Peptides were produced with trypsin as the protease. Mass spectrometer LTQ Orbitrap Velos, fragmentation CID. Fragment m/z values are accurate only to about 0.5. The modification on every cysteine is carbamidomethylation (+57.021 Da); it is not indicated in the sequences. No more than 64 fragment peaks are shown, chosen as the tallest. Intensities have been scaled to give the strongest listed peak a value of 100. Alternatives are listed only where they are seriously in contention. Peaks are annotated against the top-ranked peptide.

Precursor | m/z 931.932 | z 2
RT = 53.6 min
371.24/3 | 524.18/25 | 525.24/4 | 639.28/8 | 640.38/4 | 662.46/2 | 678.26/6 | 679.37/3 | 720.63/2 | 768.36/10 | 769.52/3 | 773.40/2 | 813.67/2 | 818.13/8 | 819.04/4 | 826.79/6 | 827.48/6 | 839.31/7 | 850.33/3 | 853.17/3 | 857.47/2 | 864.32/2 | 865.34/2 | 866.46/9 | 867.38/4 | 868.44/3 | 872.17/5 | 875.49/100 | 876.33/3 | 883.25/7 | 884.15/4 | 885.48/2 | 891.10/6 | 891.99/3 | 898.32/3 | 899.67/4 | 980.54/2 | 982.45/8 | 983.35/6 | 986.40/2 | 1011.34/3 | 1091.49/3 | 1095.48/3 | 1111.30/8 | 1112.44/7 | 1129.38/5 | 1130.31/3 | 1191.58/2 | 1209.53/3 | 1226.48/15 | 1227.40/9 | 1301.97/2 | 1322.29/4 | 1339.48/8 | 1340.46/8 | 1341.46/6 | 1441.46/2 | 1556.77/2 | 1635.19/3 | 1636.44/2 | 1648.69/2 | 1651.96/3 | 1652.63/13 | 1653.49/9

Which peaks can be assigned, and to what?
y5 (524.18), y6 (639.28), y7 (768.36), y8 (883.25), y9 (982.45), y10 (1111.30), y11 (1226.48), y12 (1340.46), y13 (1441.46), y15 (1652.63), y15²⁺ (826.79), y16²⁺ (875.49), b9 (980.54), b10 (1095.48), b12 (1339.48), y16-H2O²⁺ (866.46), b8-NH3 (864.32), y5+i (525.24), y6+i (640.38), y7+i (769.52), y8+i (884.15), y10+i (1112.44), y11+i (1227.40), y12+i (1341.46), y15+i (1653.49)

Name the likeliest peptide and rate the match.
LPPNTNDEVDEDPTGNK(+8), probability 0.99

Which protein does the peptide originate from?
Splicing factor 3B subunit 3 (SF3B3, Q15393), residues 1058 to 1074.

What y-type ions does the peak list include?
y5, y6, y7, y8, y9, y10, y11, y12, y13, y15 and y16.